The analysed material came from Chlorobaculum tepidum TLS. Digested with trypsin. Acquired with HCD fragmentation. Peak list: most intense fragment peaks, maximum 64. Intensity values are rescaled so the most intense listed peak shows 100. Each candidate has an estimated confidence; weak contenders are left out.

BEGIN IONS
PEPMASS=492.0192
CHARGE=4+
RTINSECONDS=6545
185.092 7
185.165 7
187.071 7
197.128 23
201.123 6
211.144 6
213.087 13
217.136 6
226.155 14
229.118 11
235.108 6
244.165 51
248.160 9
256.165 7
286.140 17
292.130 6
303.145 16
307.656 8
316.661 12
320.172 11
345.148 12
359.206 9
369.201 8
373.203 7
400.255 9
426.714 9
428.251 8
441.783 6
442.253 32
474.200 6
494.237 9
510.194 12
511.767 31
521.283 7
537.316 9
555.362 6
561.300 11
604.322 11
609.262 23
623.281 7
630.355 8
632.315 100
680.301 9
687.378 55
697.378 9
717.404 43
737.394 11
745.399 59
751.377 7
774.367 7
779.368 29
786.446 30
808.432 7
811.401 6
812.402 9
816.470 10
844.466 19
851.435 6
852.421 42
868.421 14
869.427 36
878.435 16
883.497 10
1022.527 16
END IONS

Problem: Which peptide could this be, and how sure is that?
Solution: {"YRPSQIVVGIDAEHGVPK": "99%"}

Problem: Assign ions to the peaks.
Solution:
internal PS: 185.092
internal DA: 187.071
internal VP: 197.128
internal ID-CO: 201.123
y2-H2O+: 226.155
internal ID: 229.118
y2+: 244.165
internal VVG: 256.165
internal GID: 286.140
b2-NH3+: 303.145
b5-H2O++: 307.656
b5++: 316.661
b2+: 320.172
y7++: 369.201
b6++: 373.203
y4+: 400.255
y8++: 426.714
internal SQIV: 428.251
y10++: 511.767
y5+: 537.316
y11++: 561.300
a5+: 604.322
b5+: 632.315
a6+: 717.404
y7+: 737.394
b6+: 745.399
a7+: 816.470
b7+: 844.466
y8+: 852.421
y10+: 1022.527

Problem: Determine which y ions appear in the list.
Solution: y2, y4, y5, y7, y8, y10 and y11.

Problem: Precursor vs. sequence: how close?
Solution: Calculated m/z 492.0193 implies an error of -0.1 ppm.